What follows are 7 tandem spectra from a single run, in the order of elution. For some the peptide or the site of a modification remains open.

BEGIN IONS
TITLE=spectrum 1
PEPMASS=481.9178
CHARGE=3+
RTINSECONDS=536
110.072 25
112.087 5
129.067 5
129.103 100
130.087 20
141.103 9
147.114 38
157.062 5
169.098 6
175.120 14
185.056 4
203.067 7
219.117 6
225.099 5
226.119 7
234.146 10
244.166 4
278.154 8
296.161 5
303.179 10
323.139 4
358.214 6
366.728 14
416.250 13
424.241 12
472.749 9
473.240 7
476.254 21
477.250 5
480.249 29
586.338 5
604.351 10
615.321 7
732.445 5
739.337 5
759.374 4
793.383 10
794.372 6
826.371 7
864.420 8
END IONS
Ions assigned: nothing assigned
Best candidate: none found

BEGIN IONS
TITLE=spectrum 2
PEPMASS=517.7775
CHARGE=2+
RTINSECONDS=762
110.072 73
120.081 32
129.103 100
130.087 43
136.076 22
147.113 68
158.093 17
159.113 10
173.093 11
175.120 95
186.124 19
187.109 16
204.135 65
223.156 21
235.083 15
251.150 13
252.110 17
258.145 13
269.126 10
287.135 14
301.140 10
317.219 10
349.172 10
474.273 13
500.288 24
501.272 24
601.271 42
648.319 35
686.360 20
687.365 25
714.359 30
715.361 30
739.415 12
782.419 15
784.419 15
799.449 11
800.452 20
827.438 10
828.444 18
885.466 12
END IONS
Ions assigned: 129.103 = y1-H2O | 130.087 = y1-NH3 | 147.113 = y1 | 159.113 = a2 | 187.109 = b2 | 258.145 = y3-NH3 | 648.319 = y7
Best candidate: VSSISNATGAK - low, 40%

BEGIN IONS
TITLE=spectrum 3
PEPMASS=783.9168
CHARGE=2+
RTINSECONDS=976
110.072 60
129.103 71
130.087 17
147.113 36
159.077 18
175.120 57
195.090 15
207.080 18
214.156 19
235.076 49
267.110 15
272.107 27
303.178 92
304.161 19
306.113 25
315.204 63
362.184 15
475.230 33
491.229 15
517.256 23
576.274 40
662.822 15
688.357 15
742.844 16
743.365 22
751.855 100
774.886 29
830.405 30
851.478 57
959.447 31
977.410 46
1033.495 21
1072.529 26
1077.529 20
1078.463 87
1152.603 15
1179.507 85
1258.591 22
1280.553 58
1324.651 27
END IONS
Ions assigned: 110.072 = imm. H | 175.120 = y1 | 688.357 = b13-NH3++ | 851.478 = y7 | 1152.603 = y10
Best candidate: KNTADSVPLEHVTR - low, 60%
Probable co-eluting peptide: M(ox)SAGELESGNAGEPAK [z=2] - 147.113 = y1 | 235.076 = b2 | 306.113 = b3 | 315.204 = y3 | 743.365 = y8 | 830.405 = y9 | 959.447 = y10 | 1072.529 = y11 | 1258.591 = y13

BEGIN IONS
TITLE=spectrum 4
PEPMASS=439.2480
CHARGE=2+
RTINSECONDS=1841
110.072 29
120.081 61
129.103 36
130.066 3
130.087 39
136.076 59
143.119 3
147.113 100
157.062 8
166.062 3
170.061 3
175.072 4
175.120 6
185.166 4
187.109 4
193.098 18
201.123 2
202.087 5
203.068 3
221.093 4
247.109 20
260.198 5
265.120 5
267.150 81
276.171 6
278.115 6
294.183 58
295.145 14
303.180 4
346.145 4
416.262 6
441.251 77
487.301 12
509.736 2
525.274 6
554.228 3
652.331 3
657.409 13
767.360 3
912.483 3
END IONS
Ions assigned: 136.076 = imm. Y | 175.120 = y1 | 193.098 = a2 | 221.093 = b2 | 278.115 = b3 | 303.180 = y3 | 416.262 = y4 | 487.301 = y5 | 657.409 = y7
Best candidate: GYGLAIAGR - high, 90%

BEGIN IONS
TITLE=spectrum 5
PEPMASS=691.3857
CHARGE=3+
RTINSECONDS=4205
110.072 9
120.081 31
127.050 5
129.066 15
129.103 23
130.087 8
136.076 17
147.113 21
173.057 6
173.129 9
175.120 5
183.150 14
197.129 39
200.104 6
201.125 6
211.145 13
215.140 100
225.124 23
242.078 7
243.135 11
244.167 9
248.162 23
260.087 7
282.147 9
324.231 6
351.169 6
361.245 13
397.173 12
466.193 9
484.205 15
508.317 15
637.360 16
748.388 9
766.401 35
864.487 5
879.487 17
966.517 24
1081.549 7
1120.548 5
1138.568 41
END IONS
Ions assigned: 127.050 = b2-H2O | 129.103 = y1-H2O | 130.087 = y1-NH3 | 136.076 = imm. Y | 147.113 = y1 | 244.167 = y2 | 864.487 = y7
Best candidate: GSIPLLWDQVVDLTYKPK - low, 60%

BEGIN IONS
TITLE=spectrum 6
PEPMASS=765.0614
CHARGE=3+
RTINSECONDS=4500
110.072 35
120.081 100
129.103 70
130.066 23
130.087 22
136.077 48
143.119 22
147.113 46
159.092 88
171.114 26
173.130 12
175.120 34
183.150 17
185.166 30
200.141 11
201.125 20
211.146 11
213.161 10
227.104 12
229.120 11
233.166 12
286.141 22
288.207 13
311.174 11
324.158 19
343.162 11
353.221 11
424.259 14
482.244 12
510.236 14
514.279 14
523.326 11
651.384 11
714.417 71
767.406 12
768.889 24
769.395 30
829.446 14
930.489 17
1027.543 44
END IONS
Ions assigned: 159.092 = imm. W | 175.120 = y1 | 288.207 = y2 | 324.158 = int(PPE) | 510.236 = int(PPEW) | 514.279 = y9++ | 714.417 = y6 | 768.889 = y13++ | 769.395 = y13++ isotope | 829.446 = y7 | 930.489 = y8 | 1027.543 = y9
Best candidate: ESVLQSLPPEWPTDPISEIR - high, 90%

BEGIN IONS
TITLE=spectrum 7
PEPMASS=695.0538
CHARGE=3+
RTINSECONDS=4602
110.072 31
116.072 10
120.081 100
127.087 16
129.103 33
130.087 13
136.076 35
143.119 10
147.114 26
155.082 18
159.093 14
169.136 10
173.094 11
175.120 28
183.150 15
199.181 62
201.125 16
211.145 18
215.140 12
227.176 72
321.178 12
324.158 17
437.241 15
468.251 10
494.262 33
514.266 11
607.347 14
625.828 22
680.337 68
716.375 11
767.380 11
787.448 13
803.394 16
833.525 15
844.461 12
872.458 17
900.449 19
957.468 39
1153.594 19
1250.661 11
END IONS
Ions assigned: 120.081 = imm. F | 127.087 = int(GP-CO) | 129.103 = y1-H2O | 130.087 = y1-NH3 | 147.114 = y1 | 155.082 = int(GP) | 183.150 = int(IP-CO) | 199.181 = a2 | 211.145 = int(IP) | 227.176 = b2 | 321.178 = y3 | 324.158 = int(PPE) | 437.241 = int(IPPE) | 468.251 = y4 | 494.262 = int(PPELG) | 625.828 = y12++ | 716.375 = y6 | 803.394 = y7 | 833.525 = b8 | 872.458 = y17++ | 900.449 = y8 | 957.468 = y9 | 1153.594 = y11 | 1250.661 = y12
Best candidate: IIIPPELGPPVGPSTFFSSK - very high, 99%

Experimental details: Digest: trypsin. Note that fragmentation was by HCD.